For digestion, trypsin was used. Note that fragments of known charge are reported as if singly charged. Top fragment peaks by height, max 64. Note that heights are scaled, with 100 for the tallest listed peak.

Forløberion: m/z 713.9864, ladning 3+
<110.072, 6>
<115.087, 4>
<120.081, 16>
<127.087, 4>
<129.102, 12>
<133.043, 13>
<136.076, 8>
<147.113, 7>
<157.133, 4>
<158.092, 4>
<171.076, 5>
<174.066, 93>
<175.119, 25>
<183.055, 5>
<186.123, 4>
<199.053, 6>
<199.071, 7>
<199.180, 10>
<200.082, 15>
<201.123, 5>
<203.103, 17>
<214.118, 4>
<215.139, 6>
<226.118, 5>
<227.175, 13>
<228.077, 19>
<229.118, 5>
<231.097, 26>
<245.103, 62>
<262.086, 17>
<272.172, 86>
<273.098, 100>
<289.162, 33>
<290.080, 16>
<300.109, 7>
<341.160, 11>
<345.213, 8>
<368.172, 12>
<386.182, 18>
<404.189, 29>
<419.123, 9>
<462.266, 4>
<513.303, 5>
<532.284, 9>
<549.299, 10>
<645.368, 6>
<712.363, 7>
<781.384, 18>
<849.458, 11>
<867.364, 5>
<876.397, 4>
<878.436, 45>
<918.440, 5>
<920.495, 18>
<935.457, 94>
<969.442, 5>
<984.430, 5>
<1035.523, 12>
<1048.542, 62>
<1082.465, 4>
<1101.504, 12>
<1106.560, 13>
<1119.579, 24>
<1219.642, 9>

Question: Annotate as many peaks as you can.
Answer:
y1: 175.119
y3: 289.162
y4: 404.189
y5: 532.284
y6: 645.368
y8: 849.458
y9: 920.495
y10: 1035.523
y11: 1106.560
y12: 1219.642
b2: 290.080
b3: 419.123
y1-NH3: 158.092
y4-H2O: 386.182
a1: 133.043
a2: 262.086
immonium F: 120.081

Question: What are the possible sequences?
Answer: C[Carbamidomethyl]EEC[Carbamidomethyl]NVELADAGFIKN[Deamidated]GGR - 99%

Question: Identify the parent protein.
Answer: LIM domain-containing protein (LOC118270026, A0A9R0D626, Spodoptera frugiperda), residues 101 to 119; it is shared, with other genes numbering 2.